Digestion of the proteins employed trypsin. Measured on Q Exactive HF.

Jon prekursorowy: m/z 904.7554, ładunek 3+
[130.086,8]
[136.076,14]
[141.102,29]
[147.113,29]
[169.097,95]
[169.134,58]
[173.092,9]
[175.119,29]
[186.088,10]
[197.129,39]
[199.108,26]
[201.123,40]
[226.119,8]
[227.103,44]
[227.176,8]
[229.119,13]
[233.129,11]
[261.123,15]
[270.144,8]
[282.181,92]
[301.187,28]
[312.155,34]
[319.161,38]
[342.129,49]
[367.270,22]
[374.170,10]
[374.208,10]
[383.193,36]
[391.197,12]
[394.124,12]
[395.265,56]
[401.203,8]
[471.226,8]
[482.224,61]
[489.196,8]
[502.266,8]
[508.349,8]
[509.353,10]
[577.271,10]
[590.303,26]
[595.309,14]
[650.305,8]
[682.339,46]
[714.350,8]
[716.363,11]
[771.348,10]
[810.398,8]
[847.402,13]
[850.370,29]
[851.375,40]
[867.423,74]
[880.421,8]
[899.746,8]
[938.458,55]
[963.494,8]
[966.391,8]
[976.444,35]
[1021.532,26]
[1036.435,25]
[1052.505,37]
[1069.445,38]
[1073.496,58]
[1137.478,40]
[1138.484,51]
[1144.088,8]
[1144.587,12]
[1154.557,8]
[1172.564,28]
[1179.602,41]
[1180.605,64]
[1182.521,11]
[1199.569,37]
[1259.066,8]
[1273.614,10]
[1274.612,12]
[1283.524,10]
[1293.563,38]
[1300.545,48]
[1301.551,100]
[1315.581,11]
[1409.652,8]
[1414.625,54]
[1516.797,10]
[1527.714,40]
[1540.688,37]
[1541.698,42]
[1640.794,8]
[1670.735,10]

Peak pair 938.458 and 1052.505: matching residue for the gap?
The peaks are 114.047 apart, matching asparagine (N) with residue mass 114.043.

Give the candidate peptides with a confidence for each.
VPPEFKDVMEPEDFNAGQSLYGDK (prob. 0.99)

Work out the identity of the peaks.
{"y1-17": 130.086, "immonium Y": 136.076, "y1": 147.113, "a2": 169.134, "b2": 197.129, "y3": 319.161, "internal PED": 342.129, "internal PEF": 374.170, "internal FKD": 391.197, "internal PPEF": 471.226, "y4": 482.224, "internal PEDF": 489.196, "internal PEFK": 502.266, "y5": 595.309, "y6": 682.339, "internal PPEFKD": 714.350, "internal PEFKDV": 716.363, "y7": 810.398, "y8": 867.423, "y9": 938.458, "y10": 1052.505, "b10-18": 1154.557, "b10": 1172.564, "y11": 1199.569, "y14": 1540.688, "y14 iso1": 1541.698}